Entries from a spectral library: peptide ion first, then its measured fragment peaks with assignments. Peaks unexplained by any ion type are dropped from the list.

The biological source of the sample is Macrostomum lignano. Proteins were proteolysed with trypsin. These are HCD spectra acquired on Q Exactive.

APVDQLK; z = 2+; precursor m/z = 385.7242
101.0716  10.1 [Imm-Q]
129.1026  33.1 [y1-H2O]
130.0866  13.5 [y1-NH3]
141.1025  42.7 [a2]
147.1129  25.3 [y1]
169.0974  18.4 [b2]
260.1972  13.1 [y2]
312.1562  12.5 [int(PVD)]
343.1617  23.6 [int(VDQ)]
350.2057  100.0 [y6++]
370.2448  9.1 [y3-H2O]
371.2288  14.4 [y3-NH3]
388.2561  12.6 [y3]
440.2148  16.3 [int(PVDQ)]
503.2829  57.3 [y4]
553.2986  7.3 [int(PVDQL)]
602.3517  79.8 [y5]
699.4050  24.5 [y6]
Probability: 99%